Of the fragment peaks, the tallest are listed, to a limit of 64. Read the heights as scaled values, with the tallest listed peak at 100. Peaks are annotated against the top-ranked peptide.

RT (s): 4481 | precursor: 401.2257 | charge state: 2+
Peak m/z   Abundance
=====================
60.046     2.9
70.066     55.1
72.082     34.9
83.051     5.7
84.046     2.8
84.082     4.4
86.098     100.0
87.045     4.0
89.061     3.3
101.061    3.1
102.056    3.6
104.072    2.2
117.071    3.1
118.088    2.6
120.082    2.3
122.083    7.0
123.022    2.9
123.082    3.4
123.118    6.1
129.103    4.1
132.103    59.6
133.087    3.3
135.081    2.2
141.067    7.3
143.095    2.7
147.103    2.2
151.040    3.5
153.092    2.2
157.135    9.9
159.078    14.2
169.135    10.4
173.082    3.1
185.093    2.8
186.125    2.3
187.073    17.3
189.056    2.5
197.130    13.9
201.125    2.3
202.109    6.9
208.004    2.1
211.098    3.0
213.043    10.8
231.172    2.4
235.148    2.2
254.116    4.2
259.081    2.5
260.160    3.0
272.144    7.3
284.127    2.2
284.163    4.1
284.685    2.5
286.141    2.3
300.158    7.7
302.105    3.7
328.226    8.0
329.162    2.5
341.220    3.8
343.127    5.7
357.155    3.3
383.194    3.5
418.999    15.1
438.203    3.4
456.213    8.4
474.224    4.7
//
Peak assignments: -
Candidates: no peptide assigned
Precursor neutral mass: 800.437 Da

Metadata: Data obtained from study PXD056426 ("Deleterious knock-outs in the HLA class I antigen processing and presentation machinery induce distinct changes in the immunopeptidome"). Sample origin: Homo sapiens. Experimental condition: strain: HAP1; material: cultured cells; extract: HLA class I immunopeptides (W6/32 immunoprecipitation). No enzymatic digestion preceded the measurement of these peptides. Fragment spectra were generated by HCD and measured on Q Exactive HF.